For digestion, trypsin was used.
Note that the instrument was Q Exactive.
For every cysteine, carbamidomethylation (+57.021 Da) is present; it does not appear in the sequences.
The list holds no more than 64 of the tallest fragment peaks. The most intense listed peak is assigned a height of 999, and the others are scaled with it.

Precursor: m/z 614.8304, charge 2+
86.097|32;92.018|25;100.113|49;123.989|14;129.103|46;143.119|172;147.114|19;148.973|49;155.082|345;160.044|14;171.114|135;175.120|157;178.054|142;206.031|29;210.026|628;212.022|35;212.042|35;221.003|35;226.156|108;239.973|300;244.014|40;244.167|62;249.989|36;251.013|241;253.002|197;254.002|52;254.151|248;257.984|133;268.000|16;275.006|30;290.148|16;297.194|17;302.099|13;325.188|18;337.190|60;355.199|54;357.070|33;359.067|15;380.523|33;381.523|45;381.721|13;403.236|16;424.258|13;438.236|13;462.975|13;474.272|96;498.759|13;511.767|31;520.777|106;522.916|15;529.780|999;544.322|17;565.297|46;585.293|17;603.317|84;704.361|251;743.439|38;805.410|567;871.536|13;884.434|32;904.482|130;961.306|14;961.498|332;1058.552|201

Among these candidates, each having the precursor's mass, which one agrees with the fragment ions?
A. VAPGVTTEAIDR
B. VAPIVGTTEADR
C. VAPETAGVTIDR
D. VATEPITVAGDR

(A)

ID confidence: 99%
Marked peaks:
| m/z | ion |
|---|---|
| 86.097 | immonium L/I |
| 143.119 | a(2) |
| 155.082 | int PG |
| 171.114 | b(2) |
| 175.120 | y(1) |
| 254.151 | int PGV |
| 290.148 | y(2) |
| 297.194 | a(4) |
| 325.188 | b(4) |
| 355.199 | int PGVT |
| 403.236 | y(3) |
| 424.258 | b(5) |
| 474.272 | y(4) |
| 520.777 | y(10)-H2O++ |
| 529.780 | y(10)++ |
| 565.297 | y(11)++ |
| 585.293 | int PGVTTE |
| 603.317 | y(5) |
| 704.361 | y(6) |
| 805.410 | y(7) |
| 904.482 | y(8) |
| 961.498 | y(9) |
| 1058.552 | y(10) |